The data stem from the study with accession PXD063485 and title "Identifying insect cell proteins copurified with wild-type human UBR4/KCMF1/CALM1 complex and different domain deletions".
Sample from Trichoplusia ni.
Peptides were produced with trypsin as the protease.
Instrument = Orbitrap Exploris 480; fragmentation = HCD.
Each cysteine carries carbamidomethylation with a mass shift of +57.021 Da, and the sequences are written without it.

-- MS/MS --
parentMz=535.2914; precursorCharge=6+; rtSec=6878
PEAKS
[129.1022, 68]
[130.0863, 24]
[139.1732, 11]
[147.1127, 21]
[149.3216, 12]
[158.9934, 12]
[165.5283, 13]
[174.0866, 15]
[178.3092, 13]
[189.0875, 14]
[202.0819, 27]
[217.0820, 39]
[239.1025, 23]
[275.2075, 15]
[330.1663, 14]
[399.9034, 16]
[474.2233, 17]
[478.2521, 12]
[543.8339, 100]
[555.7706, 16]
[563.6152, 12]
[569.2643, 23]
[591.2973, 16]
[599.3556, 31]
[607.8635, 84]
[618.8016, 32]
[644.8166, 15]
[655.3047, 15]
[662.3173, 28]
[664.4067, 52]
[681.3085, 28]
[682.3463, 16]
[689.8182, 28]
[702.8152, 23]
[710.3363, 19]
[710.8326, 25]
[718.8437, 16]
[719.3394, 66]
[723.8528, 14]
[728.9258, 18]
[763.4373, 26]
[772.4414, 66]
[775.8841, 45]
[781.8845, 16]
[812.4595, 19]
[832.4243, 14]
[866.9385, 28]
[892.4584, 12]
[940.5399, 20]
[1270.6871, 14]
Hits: {"NSVDEIQRHTEQLLSEIQTLRELAQKK": "high"}
Modified residues: none | Formula: C136H232N42O47 | Theoretical neutral mass: 3205.7055 Da | Mass error: -0.2 ppm | Explained intensity: 63% | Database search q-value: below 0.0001 | Taxon: Trichoplusia ni | Order not shown by the fragments: N1-S2, V3-E11, T19-Q25
Fragment annotation: 543.8339 is y9 2+; 607.8635 is y10 2+; 129.1022 is y1-H2O; 772.4414 is y13 2+; 719.3394 is b12 2+; 664.4067 is y11 2+; 775.8841 is b13 2+; 217.0820 is int. SE; 599.3556 is y10-NH3 2+; 866.9385 is b15-H2O 2+; 202.0819 is b2; 763.4373 is y13-H2O 2+; 710.8326 is b12-H2O 2+ iso1; 130.0863 is y1-NH3; 147.1127 is y1; 710.3363 is b12-H2O 2+; 728.9258 is y12 2+; 174.0866 is a2; 275.2075 is y2; 655.3047 is b11 2+; 330.1663 is int. LSE; 189.0875 is int. SE-CO; 832.4243 is b14 2+